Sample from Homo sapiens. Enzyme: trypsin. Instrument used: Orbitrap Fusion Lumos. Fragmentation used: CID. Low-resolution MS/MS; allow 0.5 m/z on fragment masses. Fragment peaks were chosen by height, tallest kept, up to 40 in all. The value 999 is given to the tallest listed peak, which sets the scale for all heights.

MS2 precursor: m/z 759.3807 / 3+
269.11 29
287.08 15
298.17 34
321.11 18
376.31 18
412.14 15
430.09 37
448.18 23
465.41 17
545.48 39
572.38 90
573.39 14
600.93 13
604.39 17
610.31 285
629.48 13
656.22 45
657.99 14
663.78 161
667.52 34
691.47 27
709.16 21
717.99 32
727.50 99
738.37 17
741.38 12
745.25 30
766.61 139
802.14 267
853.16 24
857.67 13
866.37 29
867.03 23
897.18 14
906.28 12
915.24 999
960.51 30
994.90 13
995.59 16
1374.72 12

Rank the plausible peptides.
EGTC[+57.0215]PEAPTDEC[+57.0215]K[+229.1629]PVK[+229.1629]
Reliability: confident

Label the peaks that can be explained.
- 376.31: y1
- 430.09: b4-H2O
- 448.18: b4
- 545.48: y5++
- 572.38: y3
- 573.39: y3 iso1
- 610.31: y6++ or y12+++
- 656.22: b6-H2O
- 663.78: y13+++
- 667.52: y7++
- 709.16: y8-H2O++
- 717.99: y8++
- 745.25: b7
- 766.61: y9++
- 802.14: y10++
- 853.16: b13++
- 866.37: y11++
- 915.24: y12++

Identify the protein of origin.
Serotransferrin (TF, P02787), residues 347 to 362.

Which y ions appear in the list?
y1, y3, y5, y7, y8, y9, y10, y11, y12 and y13.

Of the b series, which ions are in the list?
b4, b7 and b13.